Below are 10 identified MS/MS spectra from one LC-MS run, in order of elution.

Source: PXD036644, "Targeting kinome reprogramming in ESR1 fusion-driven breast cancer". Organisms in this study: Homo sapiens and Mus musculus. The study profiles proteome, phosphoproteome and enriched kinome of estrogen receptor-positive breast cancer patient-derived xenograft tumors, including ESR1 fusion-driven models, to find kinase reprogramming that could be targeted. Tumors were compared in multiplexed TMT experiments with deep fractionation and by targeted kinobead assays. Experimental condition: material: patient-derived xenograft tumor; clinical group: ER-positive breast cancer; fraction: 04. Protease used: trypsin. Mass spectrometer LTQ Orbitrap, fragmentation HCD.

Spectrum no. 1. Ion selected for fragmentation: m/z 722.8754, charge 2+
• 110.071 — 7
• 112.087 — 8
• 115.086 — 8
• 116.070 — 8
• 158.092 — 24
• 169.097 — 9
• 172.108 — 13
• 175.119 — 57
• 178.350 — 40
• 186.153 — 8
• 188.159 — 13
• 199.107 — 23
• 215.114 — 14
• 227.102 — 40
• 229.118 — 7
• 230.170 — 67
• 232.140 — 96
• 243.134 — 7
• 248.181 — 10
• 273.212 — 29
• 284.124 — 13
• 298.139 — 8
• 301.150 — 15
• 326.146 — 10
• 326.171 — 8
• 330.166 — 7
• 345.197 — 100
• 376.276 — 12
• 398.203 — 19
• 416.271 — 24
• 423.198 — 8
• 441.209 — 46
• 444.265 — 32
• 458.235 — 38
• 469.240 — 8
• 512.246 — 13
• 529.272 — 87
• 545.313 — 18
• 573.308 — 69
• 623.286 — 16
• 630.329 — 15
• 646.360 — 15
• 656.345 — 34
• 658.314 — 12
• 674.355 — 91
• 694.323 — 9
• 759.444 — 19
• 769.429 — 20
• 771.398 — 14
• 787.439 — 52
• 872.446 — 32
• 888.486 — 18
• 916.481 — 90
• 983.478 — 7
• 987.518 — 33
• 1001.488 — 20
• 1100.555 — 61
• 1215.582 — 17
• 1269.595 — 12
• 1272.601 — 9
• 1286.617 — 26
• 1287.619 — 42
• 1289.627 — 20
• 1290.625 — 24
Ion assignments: 175.119 (y1), 232.140 (y2), 458.235 (y4), 529.272 (y5), 658.314 (y6), 771.398 (y7), 872.446 (y8), 1001.488 (y9), 1100.555 (y10), 345.197 (b1), 444.265 (b2), 573.308 (b3), 674.355 (b4), 787.439 (b5), 916.481 (b6), 987.518 (b7), 158.092 (y1-17), 215.114 (y2-17), 441.209 (y4-17), 512.246 (y5-17), 983.478 (y9-18), 656.345 (b4-18), 769.429 (b5-18), 416.271 (a2), 545.313 (a3), 646.360 (a4), 759.444 (a5), 888.486 (a6), 169.097 (AP internal), 199.107 (PE-28 internal), 227.102 (PE internal), 229.118 (VE internal), 243.134 (LE internal), 284.124 (PEG internal), 298.139 (EAP internal), 330.166 (VET internal), 112.087 (imm. R-17), 230.170 (cleaved tag)
Rank 1: [+229.1629]-DVETLEAPEGR - high
Modifications: a TMT 6/10/11-plex tag on the N-terminus | Chemical formula: C58[13C]4H102N15[15N]O23 | Mass error: -3.2 ppm

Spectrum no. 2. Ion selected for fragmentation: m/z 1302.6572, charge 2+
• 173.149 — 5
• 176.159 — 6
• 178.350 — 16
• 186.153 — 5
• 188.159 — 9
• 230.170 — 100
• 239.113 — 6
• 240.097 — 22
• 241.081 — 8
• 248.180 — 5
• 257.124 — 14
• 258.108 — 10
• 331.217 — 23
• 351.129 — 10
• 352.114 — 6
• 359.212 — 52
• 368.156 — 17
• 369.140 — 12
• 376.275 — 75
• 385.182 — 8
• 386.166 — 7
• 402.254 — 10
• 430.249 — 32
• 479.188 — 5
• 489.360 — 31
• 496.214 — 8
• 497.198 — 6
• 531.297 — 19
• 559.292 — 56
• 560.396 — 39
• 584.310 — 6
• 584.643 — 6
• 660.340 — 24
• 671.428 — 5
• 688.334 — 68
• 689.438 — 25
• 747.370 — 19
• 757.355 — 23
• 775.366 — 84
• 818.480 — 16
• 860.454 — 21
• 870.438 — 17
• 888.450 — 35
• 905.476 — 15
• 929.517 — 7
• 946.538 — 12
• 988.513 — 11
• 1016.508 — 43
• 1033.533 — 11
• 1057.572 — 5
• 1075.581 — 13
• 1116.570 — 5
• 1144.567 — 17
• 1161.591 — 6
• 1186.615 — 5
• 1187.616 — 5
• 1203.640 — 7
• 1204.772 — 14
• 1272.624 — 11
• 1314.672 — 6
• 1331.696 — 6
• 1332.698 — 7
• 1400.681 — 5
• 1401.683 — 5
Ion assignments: 376.275 (y1), 489.360 (y2), 560.396 (y3), 689.438 (y4), 818.480 (y5), 946.538 (y6), 1075.581 (y7), 1203.640 (y8), 1331.696 (y9), 359.212 (b1), 430.249 (b2), 559.292 (b3), 688.334 (b4), 775.366 (b5), 888.450 (b6), 1016.508 (b7), 1144.567 (b8), 1272.624 (b9), 1400.681 (b10), 671.428 (y4-18), 929.517 (y6-17), 1057.572 (y7-18), 1186.615 (y8-17), 1314.672 (y9-17), 757.355 (b5-18), 870.438 (b6-18), 331.217 (a1), 402.254 (a2), 531.297 (a3), 660.340 (a4), 747.370 (a5), 860.454 (a6), 988.513 (a7), 1116.570 (a8), 240.097 (QE-18 internal), 257.124 (QQ internal), 258.108 (QE internal), 368.156 (QQE-18 internal), 385.182 (QQQ internal), 386.166 (QQE internal), 230.170 (cleaved tag), 1187.616 (y8-17 isotope), 1332.698 (y9 isotope), 1401.683 (b10 isotope)
Rank 1: [+229.1629]-EAEESLQQQQQEQEEALK[+229.1629] with an M+1 precursor - fairly high
Modifications: a TMT 6/10/11-plex tag on the N-terminus and a TMT 6/10/11-plex tag on K18 | Chemical formula: C103[13C]8H181N27[15N]2O42

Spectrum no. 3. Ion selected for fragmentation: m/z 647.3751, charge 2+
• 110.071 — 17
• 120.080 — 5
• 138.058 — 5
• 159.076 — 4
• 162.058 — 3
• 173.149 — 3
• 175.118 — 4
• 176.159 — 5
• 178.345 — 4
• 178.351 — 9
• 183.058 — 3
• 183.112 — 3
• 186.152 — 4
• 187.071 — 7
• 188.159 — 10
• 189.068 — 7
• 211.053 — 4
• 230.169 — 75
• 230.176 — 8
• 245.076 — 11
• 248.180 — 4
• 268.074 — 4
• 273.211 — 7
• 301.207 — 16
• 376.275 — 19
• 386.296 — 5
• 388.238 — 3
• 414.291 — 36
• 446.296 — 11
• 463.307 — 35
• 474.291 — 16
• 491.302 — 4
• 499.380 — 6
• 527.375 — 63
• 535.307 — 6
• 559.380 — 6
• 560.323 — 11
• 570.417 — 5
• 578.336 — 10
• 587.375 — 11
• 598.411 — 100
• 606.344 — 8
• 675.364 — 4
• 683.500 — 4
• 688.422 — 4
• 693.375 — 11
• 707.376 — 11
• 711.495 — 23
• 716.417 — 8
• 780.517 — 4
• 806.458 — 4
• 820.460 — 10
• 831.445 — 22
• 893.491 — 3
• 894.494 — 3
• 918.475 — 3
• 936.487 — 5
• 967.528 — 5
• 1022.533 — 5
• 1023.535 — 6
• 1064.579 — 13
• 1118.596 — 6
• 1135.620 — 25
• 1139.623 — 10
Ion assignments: 376.275 (y1), 463.307 (y2), 578.336 (y3), 707.376 (y4), 820.460 (y5), 967.528 (y6), 474.291 (b2), 587.375 (b3), 716.417 (b4), 831.445 (b5), 918.475 (b6), 560.323 (y3-18), 446.296 (a2), 559.380 (a3), 688.422 (a4), 120.080 (imm. F), 230.169 (cleaved tag)
Rank 1: [+229.1629]-PFLEDSK[+229.1629] - high
Modifications: a TMT 6/10/11-plex tag on the N-terminus and a TMT 6/10/11-plex tag on K7 | Chemical formula: C54[13C]8H98N10[15N]2O17 | Mass error: -2.0 ppm

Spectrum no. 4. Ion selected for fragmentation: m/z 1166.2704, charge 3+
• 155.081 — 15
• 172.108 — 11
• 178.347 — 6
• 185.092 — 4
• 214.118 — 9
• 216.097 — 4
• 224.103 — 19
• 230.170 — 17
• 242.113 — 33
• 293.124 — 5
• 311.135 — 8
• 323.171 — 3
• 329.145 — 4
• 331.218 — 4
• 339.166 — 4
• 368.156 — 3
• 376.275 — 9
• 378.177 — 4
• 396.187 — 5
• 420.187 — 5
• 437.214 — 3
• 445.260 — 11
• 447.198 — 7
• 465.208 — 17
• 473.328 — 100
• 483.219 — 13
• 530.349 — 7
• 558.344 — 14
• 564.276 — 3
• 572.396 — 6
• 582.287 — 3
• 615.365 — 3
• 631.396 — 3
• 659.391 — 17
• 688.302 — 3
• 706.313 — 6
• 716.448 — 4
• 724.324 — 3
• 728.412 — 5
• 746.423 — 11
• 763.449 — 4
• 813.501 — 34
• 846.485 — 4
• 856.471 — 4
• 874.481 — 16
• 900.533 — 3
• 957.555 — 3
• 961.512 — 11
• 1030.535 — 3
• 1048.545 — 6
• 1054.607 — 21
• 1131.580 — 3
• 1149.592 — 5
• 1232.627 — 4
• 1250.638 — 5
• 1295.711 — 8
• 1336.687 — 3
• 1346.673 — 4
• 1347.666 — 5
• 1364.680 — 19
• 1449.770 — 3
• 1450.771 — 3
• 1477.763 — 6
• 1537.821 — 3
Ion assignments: 376.275 (y1), 473.328 (y2), 572.396 (y3), 716.448 (y5), 813.501 (y6), 900.533 (y7), 957.555 (y8), 1054.607 (y9), 1295.711 (y12), 331.218 (b1), 445.260 (b2), 558.344 (b3), 659.391 (b4), 746.423 (b5), 874.481 (b6), 961.512 (b7), 1048.545 (b8), 1149.592 (b9), 1250.638 (b10), 1364.680 (b11), 1477.763 (b12), 728.412 (b5-18), 856.471 (b6-18), 1030.535 (b8-18), 1131.580 (b9-18), 1232.627 (b10-18), 1346.673 (b11-18), 1347.666 (b11-17), 530.349 (a3), 631.396 (a4), 846.485 (a6), 1336.687 (a11), 1449.770 (a12), 155.081 (PG internal), 185.092 (SP internal), 216.097 (SQ internal), 224.103 (PGS-18 internal), 242.113 (PGS internal), 329.145 (SPGS internal), 339.166 (PGSP internal), 396.187 (PGSPG internal), 483.219 (PGSPGS internal), 230.170 (cleaved tag), 1450.771 (a12 isotope)
Rank 1: [+229.1629]-TNLTSQSSTTNLPGSPGSPGSPGSPGSPGSVPK[+229.1629] with an M+1 precursor - high
Modifications: a TMT 6/10/11-plex tag on the N-terminus and a TMT 6/10/11-plex tag on K33 | Chemical formula: C142[13C]8H245N39[15N]2O54

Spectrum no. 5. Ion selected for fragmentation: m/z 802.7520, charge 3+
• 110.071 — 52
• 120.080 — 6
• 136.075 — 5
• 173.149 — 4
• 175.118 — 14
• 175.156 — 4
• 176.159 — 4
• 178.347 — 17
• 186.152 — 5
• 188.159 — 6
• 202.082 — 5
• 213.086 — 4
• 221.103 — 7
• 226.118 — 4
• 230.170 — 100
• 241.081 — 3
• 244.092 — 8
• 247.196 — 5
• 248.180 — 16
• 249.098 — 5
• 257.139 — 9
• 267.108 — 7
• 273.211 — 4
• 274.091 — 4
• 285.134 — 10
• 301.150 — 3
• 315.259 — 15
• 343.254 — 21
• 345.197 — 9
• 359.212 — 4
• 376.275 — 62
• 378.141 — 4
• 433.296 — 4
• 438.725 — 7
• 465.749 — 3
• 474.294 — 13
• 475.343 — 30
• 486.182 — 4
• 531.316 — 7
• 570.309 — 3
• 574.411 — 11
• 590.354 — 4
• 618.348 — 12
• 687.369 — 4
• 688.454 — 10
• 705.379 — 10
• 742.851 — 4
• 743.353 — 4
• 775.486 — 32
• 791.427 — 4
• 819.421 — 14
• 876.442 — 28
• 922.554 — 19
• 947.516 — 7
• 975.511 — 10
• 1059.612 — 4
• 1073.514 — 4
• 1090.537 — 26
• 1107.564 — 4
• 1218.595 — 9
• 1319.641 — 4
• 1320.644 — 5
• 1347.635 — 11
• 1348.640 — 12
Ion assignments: 376.275 (y1), 475.343 (y2), 574.411 (y3), 688.454 (y4), 775.486 (y5), 922.554 (y6), 1059.612 (y7), 343.254 (b1), 474.294 (b2), 531.316 (b3), 618.348 (b4), 705.379 (b5), 819.421 (b6), 876.442 (b7), 975.511 (b8), 1090.537 (b9), 1218.595 (b10), 1347.635 (b11), 742.851 (b12^2+), 687.369 (b5-18), 1073.514 (b9-17), 315.259 (a1), 590.354 (a4), 791.427 (a6), 947.516 (a8), 1319.641 (a11), 202.082 (SN internal), 244.092 (DQ internal), 249.098 (EH-18 internal), 257.139 (HF-28 internal), 267.108 (EH internal), 285.134 (HF internal), 301.150 (SNV internal), 110.071 (imm. H), 120.080 (imm. F), 230.170 (cleaved tag), 743.353 (b12^2+ isotope), 1320.644 (a11 isotope), 1348.640 (b11 isotope)
Rank 1: [+229.1629]-IMGSSNGVDQEHFSNVVK[+229.1629] - high
Modifications: a TMT 6/10/11-plex tag on the N-terminus and a TMT 6/10/11-plex tag on K18 | Chemical formula: C98[13C]8H170N26[15N]2O33S | Mass error: -3.0 ppm

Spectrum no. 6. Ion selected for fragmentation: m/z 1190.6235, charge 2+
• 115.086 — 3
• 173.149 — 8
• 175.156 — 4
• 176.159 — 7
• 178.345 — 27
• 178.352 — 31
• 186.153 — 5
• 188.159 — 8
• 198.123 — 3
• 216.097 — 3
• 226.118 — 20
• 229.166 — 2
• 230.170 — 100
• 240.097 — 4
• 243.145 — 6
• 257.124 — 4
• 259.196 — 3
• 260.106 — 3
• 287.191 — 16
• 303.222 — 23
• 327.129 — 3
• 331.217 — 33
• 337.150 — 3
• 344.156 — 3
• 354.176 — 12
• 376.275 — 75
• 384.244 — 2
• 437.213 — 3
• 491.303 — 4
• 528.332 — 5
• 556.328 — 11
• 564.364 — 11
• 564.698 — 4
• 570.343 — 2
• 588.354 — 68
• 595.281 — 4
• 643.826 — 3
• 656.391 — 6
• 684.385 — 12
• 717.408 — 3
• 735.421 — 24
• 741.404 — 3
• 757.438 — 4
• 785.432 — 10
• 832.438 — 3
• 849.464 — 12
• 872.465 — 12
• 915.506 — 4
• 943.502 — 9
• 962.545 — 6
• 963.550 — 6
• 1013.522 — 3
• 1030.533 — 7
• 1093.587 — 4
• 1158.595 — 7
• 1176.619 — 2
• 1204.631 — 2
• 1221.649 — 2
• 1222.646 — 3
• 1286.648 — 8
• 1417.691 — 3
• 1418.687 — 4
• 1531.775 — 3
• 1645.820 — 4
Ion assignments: 376.275 (y1), 491.303 (y2), 588.354 (y3), 735.421 (y4), 849.464 (y5), 962.545 (y6), 1093.587 (y7), 1221.649 (y8), 331.217 (b1), 556.328 (b3), 684.385 (b4), 785.432 (b5), 872.465 (b6), 943.502 (b7), 1030.533 (b8), 1158.595 (b9), 1286.648 (b10), 1417.691 (b11), 570.343 (y3-18), 717.408 (y4-18), 832.438 (y5-17), 303.222 (a1), 528.332 (a3), 656.391 (a4), 757.438 (a5), 915.506 (a7), 198.123 (PQ-28 internal), 216.097 (SQ internal), 226.118 (PQ internal), 257.124 (QQ internal), 260.106 (QM internal), 344.156 (SQQ internal), 354.176 (PQQ internal), 230.170 (cleaved tag), 963.550 (y6 isotope), 1222.646 (y8 isotope), 1418.687 (b11 isotope)
Rank 1: [+229.1629]-TPQQTSASQQMLNFPDK[+229.1629] with an M+1 precursor - high
Modifications: a TMT 6/10/11-plex tag on the N-terminus and a TMT 6/10/11-plex tag on K17 | Chemical formula: C97[13C]8H169N25[15N]2O33S

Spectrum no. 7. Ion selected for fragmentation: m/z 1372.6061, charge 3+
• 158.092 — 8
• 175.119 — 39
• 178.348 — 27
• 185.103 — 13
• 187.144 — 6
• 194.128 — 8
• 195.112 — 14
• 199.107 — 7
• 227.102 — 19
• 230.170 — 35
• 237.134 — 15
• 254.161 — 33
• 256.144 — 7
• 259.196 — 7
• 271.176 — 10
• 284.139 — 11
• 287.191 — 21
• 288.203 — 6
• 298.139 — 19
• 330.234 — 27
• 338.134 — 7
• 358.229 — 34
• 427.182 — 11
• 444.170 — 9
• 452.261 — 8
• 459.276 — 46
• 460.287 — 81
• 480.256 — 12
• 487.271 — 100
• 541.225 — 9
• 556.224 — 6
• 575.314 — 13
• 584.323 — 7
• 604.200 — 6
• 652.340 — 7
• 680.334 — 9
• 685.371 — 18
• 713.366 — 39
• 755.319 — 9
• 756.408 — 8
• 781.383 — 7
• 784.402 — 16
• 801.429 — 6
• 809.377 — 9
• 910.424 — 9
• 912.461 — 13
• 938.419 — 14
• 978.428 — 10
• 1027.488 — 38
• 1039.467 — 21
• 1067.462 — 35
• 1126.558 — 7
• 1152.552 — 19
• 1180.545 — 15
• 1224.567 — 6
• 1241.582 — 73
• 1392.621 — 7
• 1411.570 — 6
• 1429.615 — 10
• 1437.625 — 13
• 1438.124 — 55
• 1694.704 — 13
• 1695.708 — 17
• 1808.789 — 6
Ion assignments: 175.119 (y1), 288.203 (y2), 460.287 (y4), 575.314 (y5), 978.428 (y8), 1411.570 (y11), 1694.704 (y13), 1437.625 (y23^2+), 287.191 (b1), 358.229 (b2), 487.271 (b3), 584.323 (b4), 713.366 (b5), 784.402 (b6), 912.461 (b7), 1027.488 (b8), 1126.558 (b9), 1241.582 (b10), 158.092 (y1-17), 271.176 (y2-17), 1224.567 (b10-17), 259.196 (a1), 330.234 (a2), 459.276 (a3), 685.371 (a5), 756.408 (a6), 199.107 (EP-28 internal), 227.102 (EP internal), 254.161 (PR internal), 256.144 (PW-28 internal), 284.139 (PW internal), 298.139 (AEP internal), 427.182 (AEPE internal), 444.170 (PWC[+57.0215] internal), 480.256 (PRPE internal), 541.225 (PEAQD internal), 556.224 (PEAEE internal), 604.200 (PWC[+57.0215]C[+57.0215] internal), 680.334 (PRPEAE internal), 230.170 (cleaved tag), 1438.124 (y23^2+ isotope), 1695.708 (y13 isotope)
Rank 1: [+229.1629]-GAEPEAQDVDPRPEAEEEELPWC[+57.0215]C[+57.0215]IC[+57.0215]NEDATLR with an M+1 precursor - high
Modifications: a TMT 6/10/11-plex tag on the N-terminus, carbamidomethylation on C23, carbamidomethylation on C24 and carbamidomethylation on C26 | Chemical formula: C168[13C]4H265N46[15N]O64S3

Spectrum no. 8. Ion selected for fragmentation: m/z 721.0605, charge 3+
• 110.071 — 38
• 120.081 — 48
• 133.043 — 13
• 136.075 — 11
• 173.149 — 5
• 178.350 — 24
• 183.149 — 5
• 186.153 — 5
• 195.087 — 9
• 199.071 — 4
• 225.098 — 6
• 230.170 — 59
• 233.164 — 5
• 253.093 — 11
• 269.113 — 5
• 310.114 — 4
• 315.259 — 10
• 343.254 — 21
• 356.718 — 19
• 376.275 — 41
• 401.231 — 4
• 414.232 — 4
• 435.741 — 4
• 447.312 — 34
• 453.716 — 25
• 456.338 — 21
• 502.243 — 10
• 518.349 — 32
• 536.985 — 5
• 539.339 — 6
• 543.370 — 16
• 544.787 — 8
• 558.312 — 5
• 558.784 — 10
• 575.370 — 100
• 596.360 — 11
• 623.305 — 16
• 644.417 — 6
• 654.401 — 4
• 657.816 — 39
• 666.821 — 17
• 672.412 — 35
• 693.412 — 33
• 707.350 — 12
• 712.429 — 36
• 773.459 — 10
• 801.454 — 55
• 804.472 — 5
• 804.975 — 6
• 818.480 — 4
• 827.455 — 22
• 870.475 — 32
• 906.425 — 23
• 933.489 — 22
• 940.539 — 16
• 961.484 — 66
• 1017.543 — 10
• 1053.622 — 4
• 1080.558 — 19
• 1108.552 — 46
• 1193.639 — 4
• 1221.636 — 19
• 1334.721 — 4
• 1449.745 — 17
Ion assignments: 376.275 (y1), 447.312 (y2), 518.349 (y3), 575.370 (y4), 712.429 (y5), 356.718 (y5^2+), 827.455 (y6), 414.232 (y6^2+), 940.539 (y7), 1053.622 (y8), 343.254 (b1), 456.338 (b2), 543.370 (b3), 672.412 (b4), 801.454 (b5), 961.484 (b6), 1108.552 (b7), 1221.636 (b8), 1334.721 (b9), 1449.745 (b10), 654.401 (b4-18), 315.259 (a1), 644.417 (a4), 773.459 (a5), 933.489 (a6), 1080.558 (a7), 1193.639 (a8), 195.087 (HG internal), 225.098 (DH-28 internal), 253.093 (DH internal), 310.114 (DHG internal), 110.071 (imm. H), 120.081 (imm. F), 133.043 (imm. C(cam)), 230.170 (cleaved tag)
Rank 1: [+229.1629]-LLSEEC[+57.0215]FILDHGAAK[+229.1629] - high
Modifications: a TMT 6/10/11-plex tag on the N-terminus, carbamidomethylation on C6 and a TMT 6/10/11-plex tag on K15 | Chemical formula: C91[13C]8H159N21[15N]2O28S | Mass error: -2.7 ppm

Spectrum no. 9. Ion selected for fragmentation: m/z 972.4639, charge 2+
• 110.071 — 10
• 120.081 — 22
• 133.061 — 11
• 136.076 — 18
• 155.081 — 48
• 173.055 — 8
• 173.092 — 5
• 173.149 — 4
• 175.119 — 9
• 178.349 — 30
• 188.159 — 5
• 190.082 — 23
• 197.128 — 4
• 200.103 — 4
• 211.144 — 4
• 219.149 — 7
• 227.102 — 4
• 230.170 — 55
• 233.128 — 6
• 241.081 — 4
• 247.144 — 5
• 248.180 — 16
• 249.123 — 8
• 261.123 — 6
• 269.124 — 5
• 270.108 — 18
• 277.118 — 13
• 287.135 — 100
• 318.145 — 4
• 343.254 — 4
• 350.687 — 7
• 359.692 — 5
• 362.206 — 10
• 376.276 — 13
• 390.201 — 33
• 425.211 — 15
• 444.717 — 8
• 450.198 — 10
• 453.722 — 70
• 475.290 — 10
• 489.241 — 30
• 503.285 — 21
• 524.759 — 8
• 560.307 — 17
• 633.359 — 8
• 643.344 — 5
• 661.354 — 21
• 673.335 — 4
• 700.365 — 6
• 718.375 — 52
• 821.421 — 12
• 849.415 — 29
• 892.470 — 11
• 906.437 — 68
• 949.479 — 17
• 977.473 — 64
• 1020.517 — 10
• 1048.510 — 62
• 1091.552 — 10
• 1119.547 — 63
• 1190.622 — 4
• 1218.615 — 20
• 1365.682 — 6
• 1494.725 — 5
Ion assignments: 133.061 (y1), 190.082 (y2), 287.135 (y3), 450.198 (y4), 390.201 (b1), 503.285 (b2), 560.307 (b3), 661.354 (b4), 718.375 (b5), 849.415 (b6), 906.437 (b7), 977.473 (b8), 1048.510 (b9), 1119.547 (b10), 1218.615 (b11), 1365.682 (b12), 1494.725 (b13), 173.055 (y2-17), 269.124 (y3-18), 270.108 (y3-17), 643.344 (b4-18), 700.365 (b5-18), 362.206 (a1), 475.290 (a2), 633.359 (a4), 821.421 (a6), 949.479 (a8), 1020.517 (a9), 1091.552 (a10), 1190.622 (a11), 155.081 (PG internal), 200.103 (GAA internal), 219.149 (VF-28 internal), 233.128 (YP-28 internal), 247.144 (VF internal), 249.123 (FE-28 internal), 261.123 (YP internal), 277.118 (FE internal), 318.145 (YPG internal), 120.081 (imm. F), 136.076 (imm. Y), 230.170 (cleaved tag)
Rank 1: [+229.1629]-C[+57.0215]IGTGMGAAAVFEYPGN - high
Modifications: a TMT 6/10/11-plex tag on the N-terminus and carbamidomethylation on C1 | Chemical formula: C82[13C]4H131N20[15N]O26S2 | Mass error: +0.6 ppm

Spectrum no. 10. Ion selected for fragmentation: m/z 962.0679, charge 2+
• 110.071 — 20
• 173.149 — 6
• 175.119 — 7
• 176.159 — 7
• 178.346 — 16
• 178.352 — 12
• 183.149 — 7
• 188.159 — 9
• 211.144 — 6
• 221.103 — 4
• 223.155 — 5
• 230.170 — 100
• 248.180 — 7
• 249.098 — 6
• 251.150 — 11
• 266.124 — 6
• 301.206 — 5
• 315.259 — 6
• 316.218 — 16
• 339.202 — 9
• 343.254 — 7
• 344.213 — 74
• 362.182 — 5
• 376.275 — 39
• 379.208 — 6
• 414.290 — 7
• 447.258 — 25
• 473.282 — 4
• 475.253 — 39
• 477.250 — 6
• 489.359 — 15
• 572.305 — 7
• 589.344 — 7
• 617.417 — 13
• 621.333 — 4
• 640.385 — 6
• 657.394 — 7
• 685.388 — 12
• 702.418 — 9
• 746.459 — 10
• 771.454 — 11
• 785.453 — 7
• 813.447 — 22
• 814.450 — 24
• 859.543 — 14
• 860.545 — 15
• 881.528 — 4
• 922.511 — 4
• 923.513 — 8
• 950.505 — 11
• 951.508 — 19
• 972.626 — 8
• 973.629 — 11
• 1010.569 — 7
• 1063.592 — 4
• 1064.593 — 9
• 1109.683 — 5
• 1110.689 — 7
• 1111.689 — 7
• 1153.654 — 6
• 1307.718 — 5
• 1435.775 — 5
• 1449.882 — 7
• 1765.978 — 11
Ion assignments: 376.275 (y1), 489.359 (y2), 617.417 (y3), 746.459 (y4), 859.543 (y5), 972.626 (y6), 1109.683 (y7), 344.213 (b1), 475.253 (b2), 572.305 (b3), 685.388 (b4), 813.447 (b5), 950.505 (b6), 1063.592 (b7), 316.218 (a1), 447.258 (a2), 657.394 (a4), 785.453 (a5), 922.511 (a6), 183.149 (PL-28 internal), 211.144 (PL internal), 223.155 (HL-28 internal), 251.150 (HL internal), 266.124 (QH internal), 339.202 (PLQ internal), 379.208 (LQH internal), 589.344 (PLQHL internal), 110.071 (imm. H), 230.170 (cleaved tag), 814.450 (b5 isotope), 860.545 (y5 isotope), 923.513 (a6 isotope), 951.508 (b6 isotope), 973.629 (y6 isotope), 1064.593 (b7 isotope), 1110.689 (y7 isotope), 1111.689 (y7 2nd isotope)
Rank 1: [+229.1629]-NMPLQHLLEQIK[+229.1629] with an M+1 precursor - high
Modifications: a TMT 6/10/11-plex tag on the N-terminus and a TMT 6/10/11-plex tag on K12 | Chemical formula: C81[13C]8H150N20[15N]2O22S